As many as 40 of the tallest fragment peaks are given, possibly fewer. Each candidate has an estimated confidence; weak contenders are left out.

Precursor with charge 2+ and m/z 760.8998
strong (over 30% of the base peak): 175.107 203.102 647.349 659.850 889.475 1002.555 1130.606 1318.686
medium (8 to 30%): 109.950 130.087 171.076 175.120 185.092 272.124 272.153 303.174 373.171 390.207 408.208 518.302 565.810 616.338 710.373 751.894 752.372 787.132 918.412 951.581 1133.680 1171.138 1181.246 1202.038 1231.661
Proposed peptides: {"TTSTQLEIEKSGAR": "confident, 99%"}
Mods: none; Calculated monoisotopic mass: 1519.7842 Da; Precursor mass error: +0.6 ppm; Explained intensity: 82%; Bond coverage: 11 of 13; Measured neutral mass: 1519.785 Da; Order taken from the database: E7-I8, G12-A13
What each peak is: 175.107 a_2; 175.120 y_1; 185.092 b_2-H2O; 203.102 b_2; 272.124 b_3-H2O; 303.174 y_3; 373.171 b_4-H2O; 390.207 y_4; 518.302 y_5; 565.810 y_10++; 616.338 y_11++; 647.349 y_6; 659.850 y_12++; 710.373 y_13++; 751.894 parent-H2O++; 752.372 parent-NH3++; 889.475 y_8; 1002.555 y_9; 1130.606 y_10; 1231.661 y_11; 1318.686 y_12

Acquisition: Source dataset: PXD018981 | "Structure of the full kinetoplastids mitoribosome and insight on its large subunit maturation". Species in the dataset: Leishmania tarentolae and Trypanosoma cruzi cruzi. Proteins precipitated in cold ammonium acetate/methanol, digested with trypsin, analysed by nanoLC-MS/MS on a Q Exactive Plus with EASY-nanoLC 1000, label-free. Proteolysis was carried out with trypsin.